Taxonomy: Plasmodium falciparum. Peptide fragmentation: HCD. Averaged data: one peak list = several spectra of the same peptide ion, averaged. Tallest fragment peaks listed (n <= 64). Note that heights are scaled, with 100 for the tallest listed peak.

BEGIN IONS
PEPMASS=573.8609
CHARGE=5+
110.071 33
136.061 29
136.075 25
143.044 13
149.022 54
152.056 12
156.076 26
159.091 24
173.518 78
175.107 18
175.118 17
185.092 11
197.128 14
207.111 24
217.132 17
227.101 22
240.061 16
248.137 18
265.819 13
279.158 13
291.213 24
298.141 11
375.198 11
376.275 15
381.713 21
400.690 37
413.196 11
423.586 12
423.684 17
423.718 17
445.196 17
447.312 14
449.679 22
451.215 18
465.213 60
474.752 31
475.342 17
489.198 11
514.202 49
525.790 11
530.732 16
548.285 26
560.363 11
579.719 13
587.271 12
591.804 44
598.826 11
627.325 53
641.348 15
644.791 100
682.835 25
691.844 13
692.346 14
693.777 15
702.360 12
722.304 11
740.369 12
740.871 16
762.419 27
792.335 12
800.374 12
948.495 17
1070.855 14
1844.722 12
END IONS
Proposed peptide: [+144.1021]-S[+79.9663]NSRNDEMLDPEASFWGEEK[+144.1021]R, fair, 80% or [+144.1021]-SNS[+79.9663]RNDEMLDPEASFWGEEK[+144.1021]R, speculative, 15%
Same sequence; the site is what is uncertain.
Fragment ions, taking the likeliest candidate:
644.791: b10-H3PO4²⁺
465.213: b7-H3PO4²⁺
627.325: y9²⁺
514.202: b7²⁺
591.804: y8²⁺
400.690: b6-H3PO4²⁺
474.752: y6²⁺
762.419: y5
548.285: y7²⁺
682.835: y10-H2O²⁺
159.091: immonium W
227.101: internal PE
449.679: b6²⁺
381.713: y5²⁺
948.495: y6
175.118: y1
740.871: y11²⁺+i
530.732: b8-H3PO4²⁺
693.777: b10²⁺
447.312: y2
692.346: y10²⁺+i
579.719: b8²⁺
691.844: y10²⁺
740.369: y11²⁺
587.271: b9-H3PO4²⁺
800.374: b6-H3PO4
489.198: internal DEML
298.141: internal PEA